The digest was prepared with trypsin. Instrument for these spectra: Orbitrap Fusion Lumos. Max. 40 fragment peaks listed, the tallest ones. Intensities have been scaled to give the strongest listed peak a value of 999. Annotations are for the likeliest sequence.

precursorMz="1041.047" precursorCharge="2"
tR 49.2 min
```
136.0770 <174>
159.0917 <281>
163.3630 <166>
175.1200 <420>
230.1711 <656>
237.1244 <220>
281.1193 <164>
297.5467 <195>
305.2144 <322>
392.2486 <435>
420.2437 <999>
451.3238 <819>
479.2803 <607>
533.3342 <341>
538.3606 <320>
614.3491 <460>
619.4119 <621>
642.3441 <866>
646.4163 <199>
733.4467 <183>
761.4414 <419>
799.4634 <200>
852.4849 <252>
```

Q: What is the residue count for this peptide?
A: It contains 12 residues.

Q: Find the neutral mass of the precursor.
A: (m/z − 1.00728) × 2 = 2080.079 Da.

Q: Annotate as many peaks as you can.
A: y1 = 451.32, y2 = 538.36, y4 = 799.46, b1 = 392.25, b2 = 479.28, b3 = 642.34, b5 = 852.48, a3 = 614.35, Y immonium = 136.08, W immonium = 159.09, intact tag = 305.21

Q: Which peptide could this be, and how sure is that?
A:
* (+304.21)-SSYPIWEDFNSK(+304.21): 0.99